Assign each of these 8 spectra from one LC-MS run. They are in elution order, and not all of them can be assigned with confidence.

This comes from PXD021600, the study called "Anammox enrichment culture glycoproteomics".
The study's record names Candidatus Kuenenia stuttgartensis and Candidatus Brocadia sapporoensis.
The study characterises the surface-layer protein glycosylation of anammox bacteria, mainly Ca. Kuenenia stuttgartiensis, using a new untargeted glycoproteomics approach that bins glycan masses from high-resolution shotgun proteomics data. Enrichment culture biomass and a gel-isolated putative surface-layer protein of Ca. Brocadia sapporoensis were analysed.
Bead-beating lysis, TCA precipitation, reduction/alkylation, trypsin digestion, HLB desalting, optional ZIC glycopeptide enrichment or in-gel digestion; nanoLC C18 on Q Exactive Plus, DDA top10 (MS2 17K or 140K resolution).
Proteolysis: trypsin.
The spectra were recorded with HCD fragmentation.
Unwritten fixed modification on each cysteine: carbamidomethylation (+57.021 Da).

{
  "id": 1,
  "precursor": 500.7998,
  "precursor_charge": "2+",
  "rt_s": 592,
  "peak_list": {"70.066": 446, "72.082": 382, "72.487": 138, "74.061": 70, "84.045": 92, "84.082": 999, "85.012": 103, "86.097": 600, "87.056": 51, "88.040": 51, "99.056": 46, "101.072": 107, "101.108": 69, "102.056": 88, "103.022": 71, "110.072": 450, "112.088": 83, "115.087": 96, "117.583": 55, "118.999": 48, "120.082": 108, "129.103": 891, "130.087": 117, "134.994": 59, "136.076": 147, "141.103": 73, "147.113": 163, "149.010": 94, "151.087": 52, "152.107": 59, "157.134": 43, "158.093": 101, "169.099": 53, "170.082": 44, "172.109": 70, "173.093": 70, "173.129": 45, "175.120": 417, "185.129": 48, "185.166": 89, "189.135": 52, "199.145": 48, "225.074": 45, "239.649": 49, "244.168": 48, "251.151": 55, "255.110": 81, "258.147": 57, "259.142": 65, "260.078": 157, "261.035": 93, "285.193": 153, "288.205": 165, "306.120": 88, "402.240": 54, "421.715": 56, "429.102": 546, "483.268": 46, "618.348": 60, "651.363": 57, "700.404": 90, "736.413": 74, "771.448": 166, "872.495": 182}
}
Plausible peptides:
  KTAAQVLNR (confidence 85%)
Precursor error: +2.5 ppm
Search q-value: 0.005
Residues the ladder does not order: A4-V6, L7-N8
Peak annotations: 84.082 -> imm K-NH3; 86.097 -> imm L/I; 175.120 -> y1; 72.082 -> imm V; 872.495 -> y8; 771.448 -> y7; 101.072 -> imm Q; 158.093 -> y1-NH3; 84.045 -> imm Q-NH3; 700.404 -> y6; 112.088 -> imm R-NH3; 74.061 -> imm T; 101.108 -> a1; 402.240 -> y3; 87.056 -> imm N

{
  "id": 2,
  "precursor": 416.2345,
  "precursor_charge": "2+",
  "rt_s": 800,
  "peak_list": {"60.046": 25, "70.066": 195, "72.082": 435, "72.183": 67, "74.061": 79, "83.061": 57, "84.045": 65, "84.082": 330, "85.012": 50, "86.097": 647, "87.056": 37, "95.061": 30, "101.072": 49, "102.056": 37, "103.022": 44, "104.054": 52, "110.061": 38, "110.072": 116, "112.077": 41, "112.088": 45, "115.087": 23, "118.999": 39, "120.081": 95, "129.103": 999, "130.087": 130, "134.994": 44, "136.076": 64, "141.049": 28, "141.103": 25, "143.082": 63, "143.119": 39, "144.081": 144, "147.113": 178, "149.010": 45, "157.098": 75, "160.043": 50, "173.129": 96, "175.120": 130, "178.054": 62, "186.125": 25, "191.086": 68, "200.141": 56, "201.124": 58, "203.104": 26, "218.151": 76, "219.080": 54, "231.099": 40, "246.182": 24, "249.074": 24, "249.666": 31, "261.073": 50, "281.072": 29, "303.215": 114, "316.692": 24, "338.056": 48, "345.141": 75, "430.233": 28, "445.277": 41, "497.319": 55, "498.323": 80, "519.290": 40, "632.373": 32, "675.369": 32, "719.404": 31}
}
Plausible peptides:
  GVTENIAK (confidence 50%)
Peak annotations: 129.103 -> a2; 86.097 -> imm L/I; 72.082 -> imm V; 84.082 -> imm K-NH3; 147.113 -> y1; 130.087 -> y1-NH3; 74.061 -> imm T; 218.151 -> y2; 157.098 -> b2; 345.141 -> internal TEN; 84.045 -> imm E-H2O; 201.124 -> y2-NH3; 200.141 -> y2-H2O; 445.277 -> y4; 231.099 -> internal TE; 102.056 -> imm E; 87.056 -> imm N; 675.369 -> y6; 203.104 -> internal TE-CO

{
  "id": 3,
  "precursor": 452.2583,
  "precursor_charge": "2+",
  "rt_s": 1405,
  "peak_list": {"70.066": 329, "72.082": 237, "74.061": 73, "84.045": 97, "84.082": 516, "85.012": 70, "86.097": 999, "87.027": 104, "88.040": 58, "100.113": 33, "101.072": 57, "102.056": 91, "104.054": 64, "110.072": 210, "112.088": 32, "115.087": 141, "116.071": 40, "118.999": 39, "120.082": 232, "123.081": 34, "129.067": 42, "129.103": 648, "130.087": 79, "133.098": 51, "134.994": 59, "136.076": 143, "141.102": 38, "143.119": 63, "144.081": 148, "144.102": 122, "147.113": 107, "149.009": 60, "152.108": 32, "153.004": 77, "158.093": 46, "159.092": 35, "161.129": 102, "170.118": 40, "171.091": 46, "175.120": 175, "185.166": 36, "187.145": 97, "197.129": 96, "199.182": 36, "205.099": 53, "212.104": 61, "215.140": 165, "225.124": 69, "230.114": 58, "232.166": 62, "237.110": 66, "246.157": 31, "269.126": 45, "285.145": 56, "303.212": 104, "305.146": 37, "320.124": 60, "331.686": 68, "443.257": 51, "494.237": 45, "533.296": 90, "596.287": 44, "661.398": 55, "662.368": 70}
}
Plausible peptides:
  AGIPFDKR (confidence 30%)
Peak annotations: 86.097 -> imm L/I; 84.082 -> imm K-NH3; 70.066 -> imm P; 120.082 -> imm F; 175.120 -> y1; 303.212 -> y2; 662.368 -> y5; 331.686 -> y5^2+; 88.040 -> imm D; 101.072 -> a2; 443.257 -> parent-H2O^2+; 158.093 -> y1-NH3; 129.067 -> b2; 112.088 -> imm R-NH3

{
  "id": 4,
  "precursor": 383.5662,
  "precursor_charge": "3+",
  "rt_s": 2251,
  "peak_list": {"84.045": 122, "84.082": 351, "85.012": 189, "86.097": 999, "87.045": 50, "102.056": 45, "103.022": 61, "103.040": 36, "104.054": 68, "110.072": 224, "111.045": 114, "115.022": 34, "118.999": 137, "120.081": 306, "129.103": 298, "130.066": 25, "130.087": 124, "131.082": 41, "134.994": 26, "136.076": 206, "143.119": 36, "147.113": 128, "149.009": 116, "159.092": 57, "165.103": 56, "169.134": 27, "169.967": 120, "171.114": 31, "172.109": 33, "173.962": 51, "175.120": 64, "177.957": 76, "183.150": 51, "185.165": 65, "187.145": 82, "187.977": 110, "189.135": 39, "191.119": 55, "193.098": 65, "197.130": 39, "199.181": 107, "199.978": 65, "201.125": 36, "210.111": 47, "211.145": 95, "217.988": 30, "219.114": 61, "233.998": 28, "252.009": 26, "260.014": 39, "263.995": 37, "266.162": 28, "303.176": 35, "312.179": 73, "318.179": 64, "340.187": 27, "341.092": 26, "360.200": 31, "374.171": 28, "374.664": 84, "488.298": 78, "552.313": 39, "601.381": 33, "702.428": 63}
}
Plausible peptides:
  ILGYTLANRK (confidence 60%)
Peak annotations: 86.097 -> imm L/I; 84.082 -> imm K-NH3; 129.103 -> y1-H2O; 136.076 -> imm Y; 147.113 -> y1; 130.087 -> y1-NH3; 199.181 -> a2; 488.298 -> y4; 702.428 -> y6; 601.381 -> y5

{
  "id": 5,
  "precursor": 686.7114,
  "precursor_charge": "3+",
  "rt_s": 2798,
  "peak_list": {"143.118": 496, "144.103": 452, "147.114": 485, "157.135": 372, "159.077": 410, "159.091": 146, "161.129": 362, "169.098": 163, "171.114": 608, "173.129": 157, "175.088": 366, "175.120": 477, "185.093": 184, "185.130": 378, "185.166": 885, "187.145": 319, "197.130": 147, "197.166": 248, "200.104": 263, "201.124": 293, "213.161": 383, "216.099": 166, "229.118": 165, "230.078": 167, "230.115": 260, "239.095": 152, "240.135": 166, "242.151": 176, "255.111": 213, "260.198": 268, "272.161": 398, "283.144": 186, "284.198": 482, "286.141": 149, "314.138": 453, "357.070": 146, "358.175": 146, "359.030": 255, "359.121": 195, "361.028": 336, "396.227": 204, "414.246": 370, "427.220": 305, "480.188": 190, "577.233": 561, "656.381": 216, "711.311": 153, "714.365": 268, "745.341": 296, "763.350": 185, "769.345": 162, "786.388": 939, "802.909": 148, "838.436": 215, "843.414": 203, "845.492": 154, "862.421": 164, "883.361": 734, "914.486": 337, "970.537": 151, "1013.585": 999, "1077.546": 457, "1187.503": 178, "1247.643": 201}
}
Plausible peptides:
  AVIVATGGAAGIYKPNNTGGAR (confidence 90%)
Precursor error: +5.1 ppm
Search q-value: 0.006
Residues the ladder does not order: A1-V2, T6-A10, G11-I12, P15-A21
Peak annotations: 786.388 -> y8; 171.114 -> b2; 143.118 -> a2; 284.198 -> b3; 175.120 -> y1; 1077.546 -> y10; 272.161 -> internal VAT; 914.486 -> y9; 200.104 -> internal GAA; 230.115 -> internal ATG; 838.436 -> y18^2+; 1247.643 -> y12; 242.151 -> internal AGI; 216.099 -> internal TGG; 802.909 -> y17^2+

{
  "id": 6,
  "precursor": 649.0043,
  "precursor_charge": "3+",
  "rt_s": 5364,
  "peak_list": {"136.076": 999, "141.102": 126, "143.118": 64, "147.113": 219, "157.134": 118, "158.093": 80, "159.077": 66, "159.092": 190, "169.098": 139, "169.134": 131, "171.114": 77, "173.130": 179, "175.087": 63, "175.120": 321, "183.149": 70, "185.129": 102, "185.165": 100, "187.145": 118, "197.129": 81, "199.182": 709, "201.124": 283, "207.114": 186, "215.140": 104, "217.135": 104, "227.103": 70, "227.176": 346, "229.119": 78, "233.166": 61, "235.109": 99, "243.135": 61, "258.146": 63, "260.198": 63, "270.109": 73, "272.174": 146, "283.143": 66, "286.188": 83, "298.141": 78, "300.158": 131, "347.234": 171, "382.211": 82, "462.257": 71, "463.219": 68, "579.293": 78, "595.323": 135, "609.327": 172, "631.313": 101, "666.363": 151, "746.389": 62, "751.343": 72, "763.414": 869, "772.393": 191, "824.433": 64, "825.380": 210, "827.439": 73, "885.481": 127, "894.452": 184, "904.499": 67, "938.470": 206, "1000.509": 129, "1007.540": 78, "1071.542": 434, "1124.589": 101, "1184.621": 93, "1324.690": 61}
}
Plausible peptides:
  YDKAEFAIIMPATFATR (confidence 90%)
Precursor error: +4.9 ppm
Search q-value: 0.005
Residues the ladder does not order: Y1-A7, T13-T16
Peak annotations: 136.076 -> imm Y; 763.414 -> y7; 175.120 -> y1; 825.380 -> b7; 938.470 -> b8; 894.452 -> y8; 666.363 -> y6; 595.323 -> y5; 382.211 -> y7^2+; 158.093 -> y1-NH3; 1007.540 -> y9; 746.389 -> y7-NH3

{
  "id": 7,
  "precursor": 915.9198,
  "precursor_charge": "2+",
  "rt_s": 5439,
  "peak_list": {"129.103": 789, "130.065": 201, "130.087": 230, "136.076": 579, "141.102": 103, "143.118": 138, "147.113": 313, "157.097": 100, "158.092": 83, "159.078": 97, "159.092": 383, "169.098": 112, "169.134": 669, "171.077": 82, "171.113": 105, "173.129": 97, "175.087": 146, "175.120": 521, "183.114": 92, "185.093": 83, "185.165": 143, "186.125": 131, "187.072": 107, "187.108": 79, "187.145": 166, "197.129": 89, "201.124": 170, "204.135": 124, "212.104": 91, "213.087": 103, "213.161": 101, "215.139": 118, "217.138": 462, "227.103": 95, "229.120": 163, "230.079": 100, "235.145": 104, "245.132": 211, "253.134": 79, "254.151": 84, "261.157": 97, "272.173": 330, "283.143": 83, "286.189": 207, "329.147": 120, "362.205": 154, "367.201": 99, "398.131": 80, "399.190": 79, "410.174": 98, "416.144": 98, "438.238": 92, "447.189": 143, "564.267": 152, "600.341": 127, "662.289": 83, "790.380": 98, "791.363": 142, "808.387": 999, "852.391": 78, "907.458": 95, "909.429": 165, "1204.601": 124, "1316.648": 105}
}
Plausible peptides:
  VGGDGEFDFVPFSDTNK (confidence 98%)
Precursor error: +7.8 ppm
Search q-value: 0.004
Residues the ladder does not order: V1-G2, G3-D4, G5-F7, D8-F9, P11-F12, S13-D14
Peak annotations: 808.387 -> y7; 129.103 -> a2; 147.113 -> y1; 130.087 -> y1-NH3; 362.205 -> y3; 564.267 -> y5; 447.189 -> internal PFSD; 791.363 -> y7-NH3; 186.125 -> a3; 329.147 -> b4; 157.097 -> b2; 230.079 -> internal GGD; 790.380 -> y7-H2O; 410.174 -> internal FDF; 261.157 -> y2; 907.458 -> y8; 662.289 -> b7

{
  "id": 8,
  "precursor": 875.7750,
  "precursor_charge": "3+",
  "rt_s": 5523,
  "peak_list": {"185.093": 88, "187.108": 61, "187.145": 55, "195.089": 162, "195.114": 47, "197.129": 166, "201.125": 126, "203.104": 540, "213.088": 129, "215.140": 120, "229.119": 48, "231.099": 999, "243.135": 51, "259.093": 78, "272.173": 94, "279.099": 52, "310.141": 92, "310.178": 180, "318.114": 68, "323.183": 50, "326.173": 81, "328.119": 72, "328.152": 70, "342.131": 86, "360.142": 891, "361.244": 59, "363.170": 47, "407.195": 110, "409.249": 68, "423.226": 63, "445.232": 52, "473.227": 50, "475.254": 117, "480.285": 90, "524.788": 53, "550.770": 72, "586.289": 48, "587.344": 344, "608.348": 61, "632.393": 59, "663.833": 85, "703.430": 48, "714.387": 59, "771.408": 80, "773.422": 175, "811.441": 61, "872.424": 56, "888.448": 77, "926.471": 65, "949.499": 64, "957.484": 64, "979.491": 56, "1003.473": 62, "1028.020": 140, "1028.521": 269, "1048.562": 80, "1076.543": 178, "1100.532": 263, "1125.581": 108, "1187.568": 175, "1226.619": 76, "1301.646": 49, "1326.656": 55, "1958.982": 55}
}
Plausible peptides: unknown
Some peaks fit a peptide that may have been co-isolated: GHKPVIAMDVYDISPDDWPETLK (3+), giving 195.089 -> b2; 323.183 -> b3; 361.244 -> y3; 587.344 -> y5; 703.430 -> b7; 773.422 -> y6; 888.448 -> y7; 949.499 -> b9; 1003.473 -> y8; 1048.562 -> b10; 1100.532 -> y9; 1326.656 -> b12